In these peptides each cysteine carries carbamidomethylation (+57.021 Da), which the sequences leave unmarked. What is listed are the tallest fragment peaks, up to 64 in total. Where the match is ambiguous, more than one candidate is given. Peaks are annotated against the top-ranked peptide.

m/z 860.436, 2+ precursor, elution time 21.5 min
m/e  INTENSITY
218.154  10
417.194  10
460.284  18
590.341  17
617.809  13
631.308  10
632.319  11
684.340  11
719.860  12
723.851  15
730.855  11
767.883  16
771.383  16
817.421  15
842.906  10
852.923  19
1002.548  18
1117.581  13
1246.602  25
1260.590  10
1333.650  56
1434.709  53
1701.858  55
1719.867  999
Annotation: 218.154 -> y2+; 460.284 -> y4+; 817.421 -> y7+; 1002.548 -> y9+; 1117.581 -> y10+; 1246.602 -> y11+; 1260.590 -> b12+; 1333.650 -> y12+; 1434.709 -> y13+; 1719.867 -> parent+
Peptide: VSVTSEDGKVEEIEAK (99%)
Formula: C72H122N18O30; Intensity explained: 84%; Precursor neutral mass: 1718.857 Da

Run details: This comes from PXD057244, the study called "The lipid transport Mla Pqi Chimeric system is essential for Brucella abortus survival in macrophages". The specimen is from Brucella abortus. Recorded for this sample: material: cell lysate; extract: Strep-tag affinity pull-down of MpcA (MagStrep XT beads). Peptides were produced with trypsin as the protease. The data come from timsTOF Pro.